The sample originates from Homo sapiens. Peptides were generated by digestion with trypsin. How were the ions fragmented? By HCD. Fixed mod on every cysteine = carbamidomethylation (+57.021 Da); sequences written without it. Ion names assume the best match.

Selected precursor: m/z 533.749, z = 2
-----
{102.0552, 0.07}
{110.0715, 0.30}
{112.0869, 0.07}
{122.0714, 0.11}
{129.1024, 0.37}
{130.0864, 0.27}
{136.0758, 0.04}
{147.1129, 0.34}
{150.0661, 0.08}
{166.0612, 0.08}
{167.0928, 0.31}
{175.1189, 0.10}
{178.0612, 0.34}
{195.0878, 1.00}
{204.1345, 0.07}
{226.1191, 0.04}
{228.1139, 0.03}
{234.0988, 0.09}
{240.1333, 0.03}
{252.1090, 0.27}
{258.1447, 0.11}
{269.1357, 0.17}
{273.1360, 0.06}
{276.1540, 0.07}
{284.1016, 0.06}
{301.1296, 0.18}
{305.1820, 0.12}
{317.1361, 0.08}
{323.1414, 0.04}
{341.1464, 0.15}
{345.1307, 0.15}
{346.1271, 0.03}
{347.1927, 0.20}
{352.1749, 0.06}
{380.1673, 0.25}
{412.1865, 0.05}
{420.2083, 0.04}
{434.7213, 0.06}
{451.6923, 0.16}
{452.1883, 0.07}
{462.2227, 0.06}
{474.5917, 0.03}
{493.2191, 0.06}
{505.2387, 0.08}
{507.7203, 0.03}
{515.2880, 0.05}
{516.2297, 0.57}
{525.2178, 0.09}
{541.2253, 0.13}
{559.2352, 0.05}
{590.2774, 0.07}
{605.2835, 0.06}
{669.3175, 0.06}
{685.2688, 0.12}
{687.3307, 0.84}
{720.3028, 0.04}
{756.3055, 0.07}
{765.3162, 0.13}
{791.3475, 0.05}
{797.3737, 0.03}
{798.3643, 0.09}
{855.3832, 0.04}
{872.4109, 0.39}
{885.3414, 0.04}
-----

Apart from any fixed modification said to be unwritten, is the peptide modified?
No modification to report.

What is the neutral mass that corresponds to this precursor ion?
1065.483 Da; that is (m/z − 1.00728) times 2.

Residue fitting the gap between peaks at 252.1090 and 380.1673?
The two peaks differ by 128.0583; this matches glutamine (Q), residue mass 128.0586.

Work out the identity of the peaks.
147.1129 y1, 276.1540 y2, 347.1927 y3, 462.2227 y4, 590.2774 y6, 687.3307 y7, 872.4109 y9, 505.2387 y10++, 195.0878 b2, 252.1090 b3, 380.1673 b4, 605.2835 b7, 720.3028 b8, 791.3475 b9, 129.1024 y1-H2O, 130.0864 y1-NH3, 258.1447 y2-H2O, 669.3175 y7-H2O, 797.3737 y8-H2O, 798.3643 y8-NH3, 855.3832 y9-NH3, 234.0988 b3-H2O, 516.2297 b6-H2O, 451.6923 b10-H2O++, 452.1883 b10-NH3++, 167.0928 a2, 352.1749 a4, 226.1191 internal-QP, 341.1464 internal-PGAD, 541.2253 internal-PGADAE, 102.0552 imm. E, 110.0715 imm. H

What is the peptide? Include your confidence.
GHGQPGADAEK (99%)

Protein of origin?
Breakpoint cluster region protein (BCR, P11274), residues 164 to 174.

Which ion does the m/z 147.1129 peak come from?
The annotation at m/z 147.1129 is y1, which stands for the last residue (K), charge 1+.

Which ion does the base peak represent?
The ion b2 gives the peak at m/z 195.0878; it corresponds to the first 2 residues (GH), charge 1+.